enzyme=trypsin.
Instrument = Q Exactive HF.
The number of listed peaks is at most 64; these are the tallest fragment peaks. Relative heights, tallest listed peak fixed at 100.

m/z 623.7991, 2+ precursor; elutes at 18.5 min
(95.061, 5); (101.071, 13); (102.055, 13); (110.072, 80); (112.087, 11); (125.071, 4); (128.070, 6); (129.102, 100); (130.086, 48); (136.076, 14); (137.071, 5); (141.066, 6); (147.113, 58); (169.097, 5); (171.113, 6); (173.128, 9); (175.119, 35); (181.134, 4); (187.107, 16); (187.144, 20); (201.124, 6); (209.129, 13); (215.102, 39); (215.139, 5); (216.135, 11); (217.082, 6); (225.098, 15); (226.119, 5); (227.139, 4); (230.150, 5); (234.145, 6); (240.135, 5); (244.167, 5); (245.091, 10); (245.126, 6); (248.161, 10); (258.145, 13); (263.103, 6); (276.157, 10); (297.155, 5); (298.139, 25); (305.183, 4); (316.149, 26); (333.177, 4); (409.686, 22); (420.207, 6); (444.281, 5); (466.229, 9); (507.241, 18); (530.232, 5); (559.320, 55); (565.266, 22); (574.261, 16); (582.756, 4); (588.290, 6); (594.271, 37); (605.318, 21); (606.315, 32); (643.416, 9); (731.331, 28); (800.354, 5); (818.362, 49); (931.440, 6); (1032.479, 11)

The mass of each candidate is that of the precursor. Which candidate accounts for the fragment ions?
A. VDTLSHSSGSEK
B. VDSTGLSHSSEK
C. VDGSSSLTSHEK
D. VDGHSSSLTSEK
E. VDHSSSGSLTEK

A fits best. How many b and y ions match? 14 for A, 5 for B, 5 for C, 5 for D and 5 for E.

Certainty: almost certain
Peaks accounted for:
| m/z | ion |
|---|---|
| 102.06 | E immonium |
| 110.07 | H immonium |
| 129.10 | y1-H2O+ |
| 130.09 | y1-NH3+ |
| 147.11 | y1+ |
| 173.13 | LS-CO internal |
| 187.11 | a2+ |
| 187.14 | TL-CO internal |
| 201.12 | LS internal |
| 215.10 | b2+ |
| 215.14 | TL internal |
| 217.08 | DT internal |
| 225.10 | SH internal |
| 258.15 | y2-H2O+ |
| 276.16 | y2+ |
| 298.14 | b3-H2O+ |
| 316.15 | b3+ |
| 409.69 | y8++ |
| 420.21 | y4+ |
| 466.23 | y9++ |
| 507.24 | y5+ |
| 565.27 | y11-H2O++ |
| 574.26 | y11++ |
| 594.27 | y6+ |
| 731.33 | y7+ |
| 800.35 | y8-H2O+ |
| 818.36 | y8+ |
| 931.44 | y9+ |
| 1032.48 | y10+ |